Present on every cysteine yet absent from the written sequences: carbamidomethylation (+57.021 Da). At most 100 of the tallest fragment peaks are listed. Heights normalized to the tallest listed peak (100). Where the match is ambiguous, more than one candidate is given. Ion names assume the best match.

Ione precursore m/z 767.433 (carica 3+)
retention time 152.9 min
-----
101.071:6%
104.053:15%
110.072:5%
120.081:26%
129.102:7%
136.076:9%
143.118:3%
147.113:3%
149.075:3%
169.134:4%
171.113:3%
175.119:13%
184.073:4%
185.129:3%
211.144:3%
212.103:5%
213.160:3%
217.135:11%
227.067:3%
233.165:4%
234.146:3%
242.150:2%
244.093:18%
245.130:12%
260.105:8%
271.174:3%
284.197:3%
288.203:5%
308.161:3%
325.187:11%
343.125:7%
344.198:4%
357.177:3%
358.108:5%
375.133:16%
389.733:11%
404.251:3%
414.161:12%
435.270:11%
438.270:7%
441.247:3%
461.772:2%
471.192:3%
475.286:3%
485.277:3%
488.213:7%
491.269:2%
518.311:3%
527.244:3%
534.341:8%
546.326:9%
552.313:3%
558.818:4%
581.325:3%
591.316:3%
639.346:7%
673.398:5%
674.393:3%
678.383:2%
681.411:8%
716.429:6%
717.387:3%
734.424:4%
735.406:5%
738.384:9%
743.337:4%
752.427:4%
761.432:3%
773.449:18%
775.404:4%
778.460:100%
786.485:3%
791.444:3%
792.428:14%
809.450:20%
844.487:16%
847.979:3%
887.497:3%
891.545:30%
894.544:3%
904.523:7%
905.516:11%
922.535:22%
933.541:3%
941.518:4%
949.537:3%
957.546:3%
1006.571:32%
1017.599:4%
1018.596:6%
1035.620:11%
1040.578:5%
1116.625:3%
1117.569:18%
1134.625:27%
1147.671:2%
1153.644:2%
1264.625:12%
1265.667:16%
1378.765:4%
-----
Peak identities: 101.071 = immonium Q, 104.053 = immonium M, 120.081 = immonium F, 143.118 = internal LG-CO, 171.113 = internal LG, 175.119 = y_1, 211.144 = internal PL, 212.103 = b_2, 217.135 = internal LM-CO, 244.093 = internal QD, 245.130 = internal LM, 260.105 = internal MQ, 271.174 = y_2-NH3, 284.197 = internal LGI, 288.203 = y_2, 308.161 = b_3-NH3, 325.187 = b_3, 344.198 = internal PFV, 357.177 = internal QDL, 375.133 = internal MQD, 389.733 = y_6^2, 435.270 = y_3, 438.270 = b_4, 534.341 = y_4, 552.313 = b_5, 558.818 = y_9-H2O^2, 639.346 = b_6, 681.411 = y_5, 734.424 = b_7-H2O, 735.406 = b_7-NH3, 752.427 = b_7, 761.432 = prec-H2O^3, 778.460 = y_6, 791.444 = b_8-H2O, 792.428 = b_8-NH3, 809.450 = b_8, 891.545 = y_7, 894.544 = a_9, 904.523 = b_9-H2O, 905.516 = b_9-NH3, 922.535 = b_9, 1006.571 = y_8, 1017.599 = b_10-H2O, 1018.596 = b_10-NH3, 1035.620 = b_10, 1116.625 = y_9-H2O, 1134.625 = y_9, 1265.667 = y_10, 1378.765 = y_11
Match: NPLLNSLGILMQDLPFVFLR (near certain)
PTMs: none
Molecular formula: C108H174N26O27S
Calculated mass: 2299.2762 Da
Explained intensity: 69%
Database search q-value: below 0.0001
Taxon: Mus musculus
Measured neutral mass: 2299.277 Da

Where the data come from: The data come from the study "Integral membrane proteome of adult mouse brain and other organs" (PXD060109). Origin (species): Mus musculus. Experimental condition: genotype: wild type; material: intestine; extract: integral membrane fraction (carbonate-extracted); time: adult. enzyme=trypsin.